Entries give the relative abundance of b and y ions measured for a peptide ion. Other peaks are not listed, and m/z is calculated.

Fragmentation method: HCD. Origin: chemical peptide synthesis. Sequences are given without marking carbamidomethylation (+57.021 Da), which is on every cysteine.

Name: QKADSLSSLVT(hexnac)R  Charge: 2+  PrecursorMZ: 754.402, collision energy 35
BEGIN PEAKS
175.119|1700 <y1>
257.161|700 <b2>
328.198|2000 <b3>
443.225|200 <b4>
479.246|300 <y2>
578.314|800 <y3>
626.325|700 <y10++>
643.341|200 <b6>
690.372|300 <y11++>
691.398|700 <y4>
778.430|2000 <y5>
865.463|5298 <y6>
978.547|2900 <y7>
1065.579|5400 <y8>
1180.606|4900 <y9>
1251.643|10000 <y10>
END PEAKS

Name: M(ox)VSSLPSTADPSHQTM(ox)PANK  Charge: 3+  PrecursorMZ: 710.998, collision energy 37
BEGIN PEAKS
147.113|1400 <y1>
247.111|10000 <b2>
261.156|3999 <y2>
332.193|900 <y3>
334.143|4099 <b3>
339.168|1801 <y6++>
421.175|800 <b4>
429.246|7500 <y4>
471.727|700 <y8++>
515.243|600 <y9++>
534.259|400 <b5>
563.769|2200 <y10++>
576.281|800 <y5>
621.283|200 <y11++>
656.801|200 <y12++>
677.329|1300 <y6>
707.325|600 <y13++>
750.841|500 <y14++>
799.367|2900 <y15++>
805.387|1000 <y7>
855.909|200 <y16++>
899.425|200 <y17++>
900.401|200 <b17++>
942.446|700 <y8>
942.941|200 <y18++>
1005.456|200 <b10>
1029.478|400 <y9>
1126.531|3601 <y10>
1241.558|800 <y11>
1312.595|300 <y12>
1413.643|200 <y13>
1597.728|400 <y15>
END PEAKS

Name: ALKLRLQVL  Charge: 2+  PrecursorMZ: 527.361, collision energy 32
BEGIN PEAKS
132.102|1500 <y1>
185.128|1801 <b2>
231.170|1700 <y2>
291.708|200 <b5++>
313.223|300 <b3>
348.250|200 <b6++>
412.279|3301 <b7++>
426.307|1400 <b4>
435.300|6001 <y7++>
461.813|2700 <b8++>
491.842|1400 <y8++>
582.409|1200 <b5>
628.414|2700 <y5>
695.493|700 <b6>
741.498|9302 <y6>
823.551|4099 <b7>
869.593|10000 <y7>
922.620|1100 <b8>
982.677|400 <y8>
END PEAKS

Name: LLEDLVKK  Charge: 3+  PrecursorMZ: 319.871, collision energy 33
BEGIN PEAKS
147.113|4299 <y1>
227.175|800 <b2>
244.184|800 <y4++>
275.208|10000 <y2>
374.276|3601 <y3>
487.360|2500 <y4>
602.387|3899 <y5>
731.430|3799 <y6>
END PEAKS

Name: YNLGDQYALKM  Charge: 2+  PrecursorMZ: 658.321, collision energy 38
BEGIN PEAKS
150.058|600 <y1>
278.114|10000 <b2>
278.153|5200 <y2>
391.198|200 <b3>
391.237|1200 <y3>
462.274|1300 <y4>
563.246|200 <b5>
625.338|700 <y5>
691.305|200 <b6>
753.396|500 <y6>
868.423|400 <y7>
925.445|1600 <y8>
1038.529|700 <y9>
1152.572|200 <y10>
END PEAKS

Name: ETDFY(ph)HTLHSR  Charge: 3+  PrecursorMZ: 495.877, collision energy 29
BEGIN PEAKS
175.119|1100 <y1>
200.109|1400 <y3++>
231.098|200 <b2>
256.651|200 <y4++>
262.151|2400 <y2>
307.174|600 <y5++>
375.704|2700 <y6++>
399.210|3999 <y3>
497.219|8301 <y7++>
512.294|1899 <y4>
570.753|7598 <y8++>
613.342|2400 <y5>
628.266|10000 <y9++>
678.790|1500 <y10++>
750.401|1400 <y6>
993.430|200 <y7>
END PEAKS

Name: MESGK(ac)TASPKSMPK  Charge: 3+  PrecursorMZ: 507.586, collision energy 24
BEGIN PEAKS
147.113|200 <y1>
244.166|500 <y2>
261.090|2300 <b2>
473.755|300 <y9++>
558.808|400 <y10++>
587.318|900 <y11++>
630.834|10000 <y12++>
687.386|500 <y6>
695.356|3799 <y13++>
774.418|300 <y7>
845.455|300 <y8>
946.503|400 <y9>
END PEAKS

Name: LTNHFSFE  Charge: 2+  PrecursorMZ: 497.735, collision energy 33
BEGIN PEAKS
148.060|10000 <y1>
215.139|1000 <b2>
295.129|4099 <y2>
329.182|100 <b3>
350.674|200 <b6++>
382.161|600 <y3>
466.241|2200 <b4>
529.229|300 <y4>
613.309|2600 <b5>
666.288|1100 <y5>
700.341|1899 <b6>
780.331|800 <y6>
881.379|1400 <y7>
END PEAKS